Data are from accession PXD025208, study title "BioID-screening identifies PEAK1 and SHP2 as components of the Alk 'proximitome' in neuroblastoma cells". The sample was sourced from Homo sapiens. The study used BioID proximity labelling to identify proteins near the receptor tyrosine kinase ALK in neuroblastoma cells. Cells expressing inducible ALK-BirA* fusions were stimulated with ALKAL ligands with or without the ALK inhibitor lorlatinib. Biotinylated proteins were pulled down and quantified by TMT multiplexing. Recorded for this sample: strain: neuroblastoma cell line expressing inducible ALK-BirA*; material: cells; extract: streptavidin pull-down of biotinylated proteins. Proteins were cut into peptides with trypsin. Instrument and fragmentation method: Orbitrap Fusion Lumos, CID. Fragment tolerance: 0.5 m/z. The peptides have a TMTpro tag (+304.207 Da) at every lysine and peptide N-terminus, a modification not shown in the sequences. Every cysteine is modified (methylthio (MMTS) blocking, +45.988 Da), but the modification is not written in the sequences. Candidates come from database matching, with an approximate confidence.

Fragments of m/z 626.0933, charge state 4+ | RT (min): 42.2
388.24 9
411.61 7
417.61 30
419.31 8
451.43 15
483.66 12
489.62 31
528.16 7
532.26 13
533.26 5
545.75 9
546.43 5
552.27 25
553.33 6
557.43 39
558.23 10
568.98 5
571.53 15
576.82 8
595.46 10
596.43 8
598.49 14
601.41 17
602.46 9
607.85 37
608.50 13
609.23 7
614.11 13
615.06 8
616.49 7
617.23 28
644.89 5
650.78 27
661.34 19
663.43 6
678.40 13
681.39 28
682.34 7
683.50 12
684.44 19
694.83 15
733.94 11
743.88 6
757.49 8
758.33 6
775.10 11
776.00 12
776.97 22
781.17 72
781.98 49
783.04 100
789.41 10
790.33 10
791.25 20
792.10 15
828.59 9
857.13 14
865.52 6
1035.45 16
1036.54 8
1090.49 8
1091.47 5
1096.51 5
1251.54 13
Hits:
1) NIEQMDTDHKETK	very strong
Modified residues: only the fixed ones | Elemental formula: C88[13C]21H180N22[15N]6O35S | Calculated mass: 2500.3413 Da | Precursor error: +1.1 ppm | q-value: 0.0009 | Organism: Homo sapiens | Residues whose order the peaks leave open: M5-D6
Identified fragments: b1 = 419.31, y1 = 451.43, y7³⁺ = 489.62, b2 = 532.26, b2 M+1 = 533.26, y2 = 552.27, y2 M+1 = 553.33, y4²⁺ = 557.43, b7²⁺ = 568.98, b10³⁺ = 607.85, b8-H2O²⁺ = 617.23, b3 = 661.34, y3-H2O = 663.43, y3 = 681.39, y3 M+1 = 682.34, y6²⁺ = 683.50, b9²⁺ = 694.83, y7²⁺ = 733.94, b4 = 789.41, y9²⁺ = 857.13, b6 = 1035.45, b6 M+1 = 1036.54, b8 = 1251.54